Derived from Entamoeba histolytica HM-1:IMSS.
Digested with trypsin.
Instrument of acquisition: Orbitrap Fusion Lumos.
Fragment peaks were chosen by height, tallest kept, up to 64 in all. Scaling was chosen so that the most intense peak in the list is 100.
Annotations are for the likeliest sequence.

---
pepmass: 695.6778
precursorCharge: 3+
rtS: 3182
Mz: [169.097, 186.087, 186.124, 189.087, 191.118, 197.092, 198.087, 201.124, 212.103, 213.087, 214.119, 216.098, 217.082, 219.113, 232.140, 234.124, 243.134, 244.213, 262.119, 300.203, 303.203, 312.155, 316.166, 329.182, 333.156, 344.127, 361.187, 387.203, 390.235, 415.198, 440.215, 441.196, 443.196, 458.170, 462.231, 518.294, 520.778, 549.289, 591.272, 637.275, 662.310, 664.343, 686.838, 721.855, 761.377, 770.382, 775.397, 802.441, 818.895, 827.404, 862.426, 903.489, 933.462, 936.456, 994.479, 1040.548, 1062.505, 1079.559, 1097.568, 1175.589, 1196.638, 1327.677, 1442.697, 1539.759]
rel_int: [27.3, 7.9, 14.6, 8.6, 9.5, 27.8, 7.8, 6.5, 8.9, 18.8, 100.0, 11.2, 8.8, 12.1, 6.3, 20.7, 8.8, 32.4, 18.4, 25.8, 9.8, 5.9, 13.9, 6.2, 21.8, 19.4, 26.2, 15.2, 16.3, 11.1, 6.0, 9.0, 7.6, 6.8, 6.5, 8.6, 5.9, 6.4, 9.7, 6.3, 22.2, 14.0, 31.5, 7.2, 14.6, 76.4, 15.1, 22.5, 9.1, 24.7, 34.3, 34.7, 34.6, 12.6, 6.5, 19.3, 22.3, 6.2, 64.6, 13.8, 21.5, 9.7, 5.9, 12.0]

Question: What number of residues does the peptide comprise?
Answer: It has 20 residues.

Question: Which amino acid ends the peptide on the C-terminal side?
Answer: Lysine (K)

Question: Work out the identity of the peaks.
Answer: 303.203 is y3; 390.235 is y4; 518.294 is y5; 802.441 is y8; 903.489 is y9; 1040.548 is y10; 520.778 is y10(2+); 1097.568 is y11; 549.289 is y11(2+); 1196.638 is y12; 1327.677 is y13; 664.343 is y13(2+); 1442.697 is y14; 721.855 is y14(2+); 1539.759 is y15; 770.382 is y15(2+); 827.404 is y16(2+); 936.456 is y18(2+); 214.119 is b2; 361.187 is b3; 1079.559 is y11-H2O; 761.377 is y15-H2O(2+); 818.895 is y16-NH3(2+); 197.092 is b2-NH3; 415.198 is b4-NH3; 186.124 is a2; 186.087 is int AN; 191.118 is int FA-CO; 198.087 is int QS-H2O; 212.103 is int NP; 213.087 is int PD; 216.098 is int QS; 219.113 is int FA; 234.124 is int NF-CO; 262.119 is int NF; 329.182 is int IQS; 333.156 is int NFA; 344.127 is int PDM; 443.196 is int PDMV; 458.170 is int NPDM; 637.275 is int PDMVGH

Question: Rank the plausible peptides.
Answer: VNFANPDMVGHTGNIQSGVK
Estimated confidence: almost certain, 99%

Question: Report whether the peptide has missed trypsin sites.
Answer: It has none.

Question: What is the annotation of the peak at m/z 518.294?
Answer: The peak at m/z 518.294 is the ion y5, which here means the last 5 residues (QSGVK), charge 1+.

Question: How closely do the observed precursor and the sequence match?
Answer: The calculated m/z is 695.6776, so the error is +0.3 ppm.